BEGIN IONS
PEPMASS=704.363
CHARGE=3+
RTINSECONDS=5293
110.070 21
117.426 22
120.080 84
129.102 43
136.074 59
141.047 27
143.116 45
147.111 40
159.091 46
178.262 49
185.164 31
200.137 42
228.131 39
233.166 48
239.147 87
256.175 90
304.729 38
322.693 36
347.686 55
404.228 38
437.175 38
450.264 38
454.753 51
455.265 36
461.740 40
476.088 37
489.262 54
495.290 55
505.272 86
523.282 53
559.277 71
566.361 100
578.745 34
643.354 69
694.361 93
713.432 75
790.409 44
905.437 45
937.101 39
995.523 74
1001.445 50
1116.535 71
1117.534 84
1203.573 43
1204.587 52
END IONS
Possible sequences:
1. VRPPPM(+15.99)LTSPNDFPNWVK (prob. 0.90)
Molecular formula: C97H147N25O26S
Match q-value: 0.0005
Neutral mass: 2110.067 Da
Peptide ends: one end was not made by the enzyme
Stretches of unproven order: V1-R2, P3-M6, P10-N11, P14-V17
What each peak is: 120.080 [b2-NH3^2+], 129.102 [y1-H2O], 147.111 [y1], 159.091 [imm(W)], 239.147 [b2-NH3], 256.175 [b2], 347.686 [b6^2+], 404.228 [b7^2+], 454.753 [b8^2+], 489.262 [b9-H2O^2+], 643.354 [y5], 694.361 [b6], 790.409 [y6], 905.437 [y7], 995.523 [b9], 1116.535 [y9], 1117.534 [y9 isotope], 1203.573 [y10], 1204.587 [y10 isotope]

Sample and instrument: The sample: organism: Saccharomyces cerevisiae. The protease used was trypsin. The fragmentation method was HCD.